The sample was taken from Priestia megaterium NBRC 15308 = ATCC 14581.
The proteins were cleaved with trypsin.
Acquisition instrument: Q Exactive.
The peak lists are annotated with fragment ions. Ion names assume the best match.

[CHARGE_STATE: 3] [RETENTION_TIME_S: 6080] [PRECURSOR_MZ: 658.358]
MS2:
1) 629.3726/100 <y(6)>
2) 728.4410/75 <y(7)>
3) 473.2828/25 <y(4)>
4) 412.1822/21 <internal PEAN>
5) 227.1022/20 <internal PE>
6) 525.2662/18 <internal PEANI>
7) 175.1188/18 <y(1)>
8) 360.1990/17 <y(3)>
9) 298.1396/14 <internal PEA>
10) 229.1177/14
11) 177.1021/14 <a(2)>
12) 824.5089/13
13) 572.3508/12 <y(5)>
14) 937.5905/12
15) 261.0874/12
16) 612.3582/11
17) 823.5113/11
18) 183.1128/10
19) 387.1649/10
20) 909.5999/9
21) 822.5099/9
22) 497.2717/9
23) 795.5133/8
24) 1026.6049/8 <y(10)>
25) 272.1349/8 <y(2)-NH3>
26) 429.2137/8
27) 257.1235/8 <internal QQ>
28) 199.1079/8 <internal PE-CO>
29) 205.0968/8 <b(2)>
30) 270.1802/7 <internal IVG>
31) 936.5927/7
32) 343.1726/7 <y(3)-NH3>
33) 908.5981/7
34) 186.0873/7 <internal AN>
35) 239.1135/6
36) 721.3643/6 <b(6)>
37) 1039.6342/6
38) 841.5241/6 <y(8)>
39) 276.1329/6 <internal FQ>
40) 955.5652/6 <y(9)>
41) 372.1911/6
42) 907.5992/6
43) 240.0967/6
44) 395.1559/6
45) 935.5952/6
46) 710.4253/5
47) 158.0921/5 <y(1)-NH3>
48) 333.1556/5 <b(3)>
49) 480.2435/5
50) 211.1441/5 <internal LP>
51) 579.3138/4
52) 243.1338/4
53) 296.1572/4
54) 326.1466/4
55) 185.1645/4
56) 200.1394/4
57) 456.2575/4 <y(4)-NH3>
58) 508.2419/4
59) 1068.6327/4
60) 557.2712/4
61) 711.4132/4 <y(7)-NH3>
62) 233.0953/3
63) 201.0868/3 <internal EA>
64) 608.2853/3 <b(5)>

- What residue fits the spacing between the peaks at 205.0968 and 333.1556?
  Difference 128.0588, in line with glutamine (Q) (residue mass 128.0586).

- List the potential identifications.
  GFQQFLPEANIVGVIANR, 0.99